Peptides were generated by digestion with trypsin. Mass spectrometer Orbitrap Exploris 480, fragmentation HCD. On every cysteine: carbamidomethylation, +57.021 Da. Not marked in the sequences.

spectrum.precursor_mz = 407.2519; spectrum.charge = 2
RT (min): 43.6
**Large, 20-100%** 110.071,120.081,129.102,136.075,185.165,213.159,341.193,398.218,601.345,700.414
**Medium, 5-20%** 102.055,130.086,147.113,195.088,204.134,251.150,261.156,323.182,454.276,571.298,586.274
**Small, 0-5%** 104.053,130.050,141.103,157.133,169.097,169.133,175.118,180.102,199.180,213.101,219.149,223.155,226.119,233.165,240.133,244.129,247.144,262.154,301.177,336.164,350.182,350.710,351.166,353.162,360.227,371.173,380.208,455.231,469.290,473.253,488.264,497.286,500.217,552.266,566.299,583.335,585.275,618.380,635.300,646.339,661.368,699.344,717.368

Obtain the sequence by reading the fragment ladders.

Neutral precursor mass: 812.489 Da, from m/z 407.2519 at charge 2+.

The y ladder begins at 19.018 (water plus a proton) and is read from the C-terminus:
y1 147.113: +128.095 = K
y2 204.134: +57.021 = G
y3 341.193: +137.059 = H
y4 454.276: +113.083 = L/I
y5 601.345: +147.069 = F
y6 700.414: +99.069 = V
MH+ exceeds the last y ion by 113.08, corresponding to L/I

b ladder, starting at 1.007 for a proton, read from the N-terminus:
b2 213.159: +212.152 = tentatively L/I + V, order unknown
b3 360.227: +147.068 = F

We match the spectrum to IVFIHGK, calculated mass 812.491 Da. Note that the steps do not separate L from I.

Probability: 99%
Matched peaks: y1 (147.11); y2 (204.13); y3 (341.19); y4 (454.28); y5 (601.35); y5^2+ (301.18); y6 (700.41); y6^2+ (350.71); b2 (213.16); b3 (360.23); y1-H2O (129.10); y1-NH3 (130.09); y3-H2O (323.18); a2 (185.17); int. HG (195.09); int. VF-CO (219.15); int. IH-CO (223.16); int. VF (247.14); int. IH (251.15); int. FIH (398.22); int. VFIH (497.29); imm(H) (110.07); imm(F) (120.08)